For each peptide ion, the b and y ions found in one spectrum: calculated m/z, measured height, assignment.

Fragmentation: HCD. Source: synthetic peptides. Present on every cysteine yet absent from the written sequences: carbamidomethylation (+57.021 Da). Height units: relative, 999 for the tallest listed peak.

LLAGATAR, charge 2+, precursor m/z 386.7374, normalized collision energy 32
[546.299,999](y6) [475.262,260](y5)
[227.175,150](b2) [659.383,140](y7)
[175.119,120](y1) [347.204,30](y3)
[418.241,30](y4) [246.156,20](y2)

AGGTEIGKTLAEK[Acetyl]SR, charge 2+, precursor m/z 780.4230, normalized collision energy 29
[1031.584,999](y9) [846.468,480](y7)
[1144.668,290](y10) [416.178,210](b5)
[632.336,190](y5) [745.420,190](y6)
[974.563,170](y8) [716.394,120](y13++)
[432.257,100](y3) [561.299,100](y4)
[572.838,100](y10++) [529.262,90](b6)
[687.883,90](y12++) [744.904,90](y14++)
[287.135,70](b4) [516.296,70](y9++)
[815.426,70](b9) [637.359,60](y11++)
[1273.711,60](y11) [262.151,50](y2)
[714.378,50](b8) [175.119,30](y1)
[928.510,30](b10) [1128.589,30](b12)
[186.087,20](b3) [487.785,20](y8++)

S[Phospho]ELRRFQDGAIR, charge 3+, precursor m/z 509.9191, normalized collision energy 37
[416.262,999](y4) [175.119,666](y1)
[531.289,464](y5) [481.762,178](y8++)
[659.347,155](y6) [806.416,131](y7)
[288.203,119](y2) [359.240,95](y3)
[266.148,24](y5++)

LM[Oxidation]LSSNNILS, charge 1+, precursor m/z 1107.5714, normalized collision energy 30
[261.127,999](b2) [374.211,729](b3)
[776.361,569](b7) [889.445,559](b8)
[461.243,290](b4) [662.318,140](b6)
[1002.529,110](b9) [548.275,90](b5)

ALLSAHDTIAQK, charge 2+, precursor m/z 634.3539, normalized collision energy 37
[185.128,999](b2) [147.113,450](y1)
[809.415,430](b8) [970.495,360](y9)
[812.426,330](y7) [346.208,310](y3)
[406.717,300](y7++) [675.367,290](y6)
[485.751,250](y9++) [560.340,220](y5)
[883.463,180](y8) [708.367,170](b7)
[1083.579,170](y10) [542.293,160](y10++)
[275.171,150](y2) [922.499,140](b9)
[442.235,130](y8++) [993.536,120](b10)
[298.213,110](b3) [459.293,100](y4)
[593.341,80](b6) [385.245,40](b4)
[598.835,30](y11++) [1121.595,20](b11)